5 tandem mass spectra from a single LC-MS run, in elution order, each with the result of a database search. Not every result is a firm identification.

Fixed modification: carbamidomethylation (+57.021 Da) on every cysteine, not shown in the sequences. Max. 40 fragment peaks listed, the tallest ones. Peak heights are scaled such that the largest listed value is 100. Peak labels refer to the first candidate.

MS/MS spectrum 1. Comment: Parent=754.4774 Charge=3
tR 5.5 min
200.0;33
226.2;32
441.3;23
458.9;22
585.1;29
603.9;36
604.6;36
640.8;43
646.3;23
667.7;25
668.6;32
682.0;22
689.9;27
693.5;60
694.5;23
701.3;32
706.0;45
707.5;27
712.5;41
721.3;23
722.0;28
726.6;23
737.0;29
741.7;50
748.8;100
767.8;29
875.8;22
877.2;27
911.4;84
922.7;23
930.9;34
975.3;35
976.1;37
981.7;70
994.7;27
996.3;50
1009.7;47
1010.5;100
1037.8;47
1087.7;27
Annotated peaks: none made
Peptide candidates: no reliable match

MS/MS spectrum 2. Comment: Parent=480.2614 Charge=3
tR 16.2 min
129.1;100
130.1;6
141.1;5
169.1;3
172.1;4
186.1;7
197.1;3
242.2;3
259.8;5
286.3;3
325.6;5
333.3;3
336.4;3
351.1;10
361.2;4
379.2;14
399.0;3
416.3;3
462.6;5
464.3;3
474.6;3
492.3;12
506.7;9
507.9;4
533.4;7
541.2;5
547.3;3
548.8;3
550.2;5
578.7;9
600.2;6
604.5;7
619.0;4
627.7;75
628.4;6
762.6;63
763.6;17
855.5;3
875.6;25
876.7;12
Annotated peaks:
ion	m/z
y3+ +LQR	416.3
y5+ +ST	604.5
y7+ +GT	762.6
y8+ +L	875.6
y9++ +H	506.7
y11++ +GS	578.7
y12++ +P	627.7
b2+ +GK	186.1
y2-NH3+	286.3
b6-NH3+	547.3
p-H2O+++	474.6
y7+ isotope	763.6
y8+ isotope	876.7
Peptide candidates:
#1 GKPGSHLGTSTLQR (very strong, 99%)

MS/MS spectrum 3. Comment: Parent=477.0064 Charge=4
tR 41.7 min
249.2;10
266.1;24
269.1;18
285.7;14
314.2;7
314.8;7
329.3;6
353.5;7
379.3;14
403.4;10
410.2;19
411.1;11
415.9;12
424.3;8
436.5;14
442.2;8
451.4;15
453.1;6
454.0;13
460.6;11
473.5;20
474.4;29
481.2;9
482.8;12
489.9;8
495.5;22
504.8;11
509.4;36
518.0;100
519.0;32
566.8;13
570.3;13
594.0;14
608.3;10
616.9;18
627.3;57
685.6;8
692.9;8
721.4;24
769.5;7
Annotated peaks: none made
Peptide candidates: no confident match

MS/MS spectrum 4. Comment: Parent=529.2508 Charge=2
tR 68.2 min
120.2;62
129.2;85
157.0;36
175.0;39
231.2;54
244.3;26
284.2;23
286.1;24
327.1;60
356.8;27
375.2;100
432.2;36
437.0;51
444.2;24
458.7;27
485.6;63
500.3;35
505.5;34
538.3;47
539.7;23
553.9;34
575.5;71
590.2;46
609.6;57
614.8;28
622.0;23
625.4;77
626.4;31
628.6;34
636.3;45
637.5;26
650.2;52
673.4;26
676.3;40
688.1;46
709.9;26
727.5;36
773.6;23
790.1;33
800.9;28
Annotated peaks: none made
Peptide candidates: unidentified

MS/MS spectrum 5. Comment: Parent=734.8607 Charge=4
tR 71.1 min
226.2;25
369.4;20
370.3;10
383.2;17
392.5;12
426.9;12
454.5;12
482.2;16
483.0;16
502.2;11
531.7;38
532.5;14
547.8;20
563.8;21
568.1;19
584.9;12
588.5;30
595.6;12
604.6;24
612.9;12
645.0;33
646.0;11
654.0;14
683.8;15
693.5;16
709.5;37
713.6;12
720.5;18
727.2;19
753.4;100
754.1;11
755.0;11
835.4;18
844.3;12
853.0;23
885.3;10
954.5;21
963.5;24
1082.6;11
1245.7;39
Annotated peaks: none made
Peptide candidates: no peptide assigned

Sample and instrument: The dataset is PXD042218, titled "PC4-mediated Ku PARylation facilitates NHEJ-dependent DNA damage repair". Organism: Homo sapiens. The study asks how the transcriptional cofactor PC4 promotes non-homologous end joining DNA repair and radioresistance in hepatocellular carcinoma cells. Endogenous PC4 was immunoprecipitated from Huh7 cells and its interacting proteins were identified by LC-MS/MS. Huh7 lysates immunoprecipitated with PC4 antibody; proteins reduced (DTT), alkylated (iodoacetamide), trypsin-digested, desalted on C18 ZipTips; nanoLC (EASY-nLC 1000) MS/MS on Orbitrap Fusion; Proteome Discoverer search against Swiss-Prot human. Recorded for this sample: strain: Huh7; material: cell lysate; treatment: immunoprecipitation with anti-PC4 antibody; extract: anti-PC4 immunoprecipitate. Protease: trypsin. Spectra were acquired by HCD fragmentation; the instrument was Orbitrap Fusion. Low-resolution MS/MS; allow 0.5 m/z on fragment masses.